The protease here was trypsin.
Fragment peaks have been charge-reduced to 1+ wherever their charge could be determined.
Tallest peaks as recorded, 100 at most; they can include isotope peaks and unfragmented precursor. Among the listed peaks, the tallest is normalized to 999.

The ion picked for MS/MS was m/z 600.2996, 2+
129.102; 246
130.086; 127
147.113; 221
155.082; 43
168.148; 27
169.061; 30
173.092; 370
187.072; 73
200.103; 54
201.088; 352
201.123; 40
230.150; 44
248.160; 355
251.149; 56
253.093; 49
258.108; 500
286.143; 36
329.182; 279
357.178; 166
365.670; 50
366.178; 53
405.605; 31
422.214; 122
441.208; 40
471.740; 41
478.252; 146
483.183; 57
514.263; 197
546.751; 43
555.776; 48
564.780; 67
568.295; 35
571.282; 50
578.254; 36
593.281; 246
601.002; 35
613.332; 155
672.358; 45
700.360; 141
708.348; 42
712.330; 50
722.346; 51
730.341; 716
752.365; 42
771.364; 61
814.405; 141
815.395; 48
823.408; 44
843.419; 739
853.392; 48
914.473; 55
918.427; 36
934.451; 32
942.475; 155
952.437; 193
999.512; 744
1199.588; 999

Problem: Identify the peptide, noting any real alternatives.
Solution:
* AEGVLHDTETK	confident, 99%

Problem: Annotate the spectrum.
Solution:
129.102	y1-H2O
130.086	y1-NH3
147.113	y1
169.061	int(EG-H2O)
173.092	a2
187.072	int(EG)
201.088	b2
230.150	y2-H2O
248.160	y2
251.149	int(LH)
253.093	int(HD)
258.108	b3
329.182	a4
357.178	b4
365.670	y6++
366.178	int(LHD)
422.214	y7++
478.252	y4
483.183	int(HDTE)
555.776	y10-H2O++
564.780	y10++
593.281	y5
712.330	y6-H2O
722.346	b7
730.341	y6
843.419	y7
952.437	b9
999.512	y9
1199.588	parent

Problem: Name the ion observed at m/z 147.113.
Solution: The signal at m/z 147.113 corresponds to y1, namely the last residue (K), charge 1+.

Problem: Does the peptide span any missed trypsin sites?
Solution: Missed cleavages: none.